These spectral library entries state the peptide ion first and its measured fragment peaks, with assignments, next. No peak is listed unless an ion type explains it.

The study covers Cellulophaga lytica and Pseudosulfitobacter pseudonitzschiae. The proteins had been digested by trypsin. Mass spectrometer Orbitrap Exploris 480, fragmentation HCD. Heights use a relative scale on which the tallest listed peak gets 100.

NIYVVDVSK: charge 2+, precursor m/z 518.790
129.10 : 22% y1-H2O
130.09 : 3% y1-NH3
136.08 : 14% imm(Y)
147.11 : 5% y1
187.11 : 2% internal VS
200.14 : 100% a2
216.14 : 2% y2-H2O
228.13 : 21% b2
234.15 : 9% y2
235.15 : 8% internal YV-CO
263.14 : 9% internal YV
314.17 : 8% internal VVD
333.21 : 10% y3
362.21 : 2% internal YVV
391.20 : 6% b3
413.24 : 2% internal VVDV
448.24 : 13% y4
477.23 : 20% internal YVVD
490.27 : 2% b4
510.27 : 2% precursor-NH3²⁺
547.31 : 23% y5
646.38 : 25% y6
791.43 : 3% y7-H2O
809.44 : 75% y7
Confidence: firm, 99%

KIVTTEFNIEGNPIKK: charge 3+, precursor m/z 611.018
101.11 : 4% a1
102.05 : 11% imm(E)
120.08 : 50% imm(F)
129.10 : 84% y1-H2O
130.09 : 7% y1-NH3
147.11 : 15% y1
185.17 : 4% internal IV-CO
201.12 : 5% internal VT
213.16 : 5% internal IV
242.19 : 8% b2
243.14 : 4% internal IE
262.12 : 13% internal FN
275.21 : 15% y2
339.24 : 9% internal PIK
341.25 : 14% b3
384.23 : 5% y7-H2O²⁺
393.23 : 6% y7²⁺
431.21 : 6% internal VTTE
442.30 : 5% b4
449.77 : 12% y8²⁺
467.26 : 5% b8²⁺
485.34 : 28% y4
506.79 : 6% y9²⁺
543.35 : 6% b5
580.32 : 8% y10²⁺
605.34 : 14% precursor-NH3³⁺
654.38 : 7% b6-H2O
655.37 : 6% b6-NH3
656.41 : 66% y6
672.39 : 48% b6
686.86 : 5% y12-NH3²⁺
695.37 : 10% y12²⁺
737.38 : 6% y13-NH3²⁺
745.90 : 21% y13²⁺
767.44 : 16% y7-H2O
785.45 : 100% y7
786.91 : 8% y14-NH3²⁺
791.47 : 5% a7
795.43 : 54% y14²⁺
801.46 : 4% b7-H2O
802.44 : 5% b7-NH3
819.46 : 29% b7
851.98 : 15% y15²⁺
898.54 : 37% y8
916.48 : 13% b8-NH3
933.50 : 59% b8
1012.58 : 22% y9
1046.59 : 9% b9
1142.61 : 4% y10-NH3
1159.64 : 13% y10
Confidence: firm, 99%